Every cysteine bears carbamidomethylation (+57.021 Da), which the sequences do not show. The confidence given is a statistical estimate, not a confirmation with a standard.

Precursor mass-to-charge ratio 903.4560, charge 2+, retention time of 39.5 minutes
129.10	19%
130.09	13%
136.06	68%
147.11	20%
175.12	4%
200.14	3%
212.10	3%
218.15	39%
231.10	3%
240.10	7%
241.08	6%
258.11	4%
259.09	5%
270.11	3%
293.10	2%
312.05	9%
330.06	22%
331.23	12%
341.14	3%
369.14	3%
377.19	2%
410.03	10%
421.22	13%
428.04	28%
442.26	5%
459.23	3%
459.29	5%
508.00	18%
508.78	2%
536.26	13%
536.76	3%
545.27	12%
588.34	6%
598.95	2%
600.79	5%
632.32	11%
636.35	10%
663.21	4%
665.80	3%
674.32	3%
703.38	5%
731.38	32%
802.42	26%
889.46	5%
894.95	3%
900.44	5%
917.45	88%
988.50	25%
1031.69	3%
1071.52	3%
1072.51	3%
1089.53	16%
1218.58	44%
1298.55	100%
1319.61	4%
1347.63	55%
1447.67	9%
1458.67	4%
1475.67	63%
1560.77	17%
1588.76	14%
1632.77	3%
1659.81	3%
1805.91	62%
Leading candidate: RYTPNVADATEEQIAK
Probability correct: 99%
PTMs: none | Matched intensity: 68% | Bond coverage: 12 of 15 | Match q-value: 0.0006
Explained peaks:
y1-H2O+	129.10
y1-NH3+	130.09
y1+	147.11
y2-H2O+	200.14
internal-PN	212.10
y2+	218.15
internal-TE	231.10
internal-EQ-H2O	240.10
internal-EE-H2O	241.08
internal-EQ	258.11
internal-EE	259.09
y3+	331.23
b3+	421.22
y4-NH3+	442.26
b8++	459.23
y4+	459.29
b10-H2O++	536.26
b10-NH3++	536.76
b10++	545.27
y5+	588.34
b11-H2O++	600.79
b5+	632.32
b12-NH3++	665.80
b12++	674.32
b6+	731.38
b7+	802.42
y8+	889.46
precursor-NH3++	894.95
b8+	917.45
b9+	988.50
b10-H2O+	1071.52
b10-NH3+	1072.51
b10+	1089.53
b11+	1218.58
b12+	1347.63
b13-NH3+	1458.67
b13+	1475.67
a14+	1560.77
b14+	1588.76
y15-NH3+	1632.77
b15+	1659.81
precursor+	1805.91

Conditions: Phosphopeptide enrichment by HAMMOC; proteomics LC-MS/MS processed with MaxQuant. Enzymatic digestion was performed using trypsin.